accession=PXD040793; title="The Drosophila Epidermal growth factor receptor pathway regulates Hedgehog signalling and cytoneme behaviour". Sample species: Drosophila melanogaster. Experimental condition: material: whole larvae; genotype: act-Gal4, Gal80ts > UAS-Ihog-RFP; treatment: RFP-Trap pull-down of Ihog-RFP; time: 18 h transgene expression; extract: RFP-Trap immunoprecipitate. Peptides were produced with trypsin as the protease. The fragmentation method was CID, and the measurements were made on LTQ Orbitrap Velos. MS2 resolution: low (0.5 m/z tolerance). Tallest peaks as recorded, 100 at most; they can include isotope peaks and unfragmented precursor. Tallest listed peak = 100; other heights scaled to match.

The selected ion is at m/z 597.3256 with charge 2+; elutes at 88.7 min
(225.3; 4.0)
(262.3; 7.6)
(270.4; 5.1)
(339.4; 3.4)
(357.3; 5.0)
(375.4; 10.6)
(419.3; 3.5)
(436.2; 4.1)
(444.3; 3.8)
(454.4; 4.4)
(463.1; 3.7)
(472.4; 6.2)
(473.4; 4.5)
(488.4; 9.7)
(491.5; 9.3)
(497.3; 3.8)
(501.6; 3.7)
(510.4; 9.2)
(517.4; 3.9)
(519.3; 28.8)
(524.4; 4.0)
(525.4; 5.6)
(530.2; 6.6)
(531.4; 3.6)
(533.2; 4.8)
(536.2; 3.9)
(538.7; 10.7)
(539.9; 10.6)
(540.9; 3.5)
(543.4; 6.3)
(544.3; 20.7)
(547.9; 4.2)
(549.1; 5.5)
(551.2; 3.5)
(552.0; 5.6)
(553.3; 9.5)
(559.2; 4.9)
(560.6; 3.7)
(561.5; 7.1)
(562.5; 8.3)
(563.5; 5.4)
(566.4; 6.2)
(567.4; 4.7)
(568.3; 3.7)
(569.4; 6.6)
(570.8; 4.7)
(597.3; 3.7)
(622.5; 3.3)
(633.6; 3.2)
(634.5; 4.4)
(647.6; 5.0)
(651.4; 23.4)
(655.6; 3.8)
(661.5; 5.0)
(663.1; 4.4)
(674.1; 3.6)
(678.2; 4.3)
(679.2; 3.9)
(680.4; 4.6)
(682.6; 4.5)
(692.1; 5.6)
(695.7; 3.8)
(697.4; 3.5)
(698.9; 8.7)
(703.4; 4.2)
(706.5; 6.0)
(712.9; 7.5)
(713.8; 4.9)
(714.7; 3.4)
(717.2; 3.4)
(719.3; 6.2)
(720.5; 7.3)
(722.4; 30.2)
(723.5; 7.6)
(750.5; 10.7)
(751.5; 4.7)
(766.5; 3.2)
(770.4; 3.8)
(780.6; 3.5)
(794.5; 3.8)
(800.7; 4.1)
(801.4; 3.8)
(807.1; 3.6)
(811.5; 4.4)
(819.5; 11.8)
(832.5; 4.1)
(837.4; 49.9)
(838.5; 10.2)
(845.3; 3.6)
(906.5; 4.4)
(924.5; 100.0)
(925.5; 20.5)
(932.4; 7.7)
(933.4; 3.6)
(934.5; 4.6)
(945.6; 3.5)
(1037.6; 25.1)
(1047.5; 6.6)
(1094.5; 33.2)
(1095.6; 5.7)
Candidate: VGLSDAYIIDK [confident]
Chemical formula: C54H88N12O18
Mass error: +2.3 ppm
Explained intensity: 52%
Backbone bonds with an ion: 10 of 10
Measured neutral mass: 1192.637 Da
Residues the ladder does not order: none
Labelled peaks:
y_2	262.3
y_3	375.4
y_4	488.4
y_5	651.4
y_6	722.4
y_7	837.4
y_8	924.5
y_9	1037.6
y_9^2+	519.3
y_10	1094.5
b_5	472.4
b_6	543.4
b_8	819.5
b_9	932.4
b_10	1047.5
y_8-H2O	906.5
y_9-H2O^2+	510.4
b_6-H2O	525.4
y_6 13C	723.5
y_7 13C	838.5
y_8 13C	925.5
b_9 13C	933.4
y_10 13C	1095.6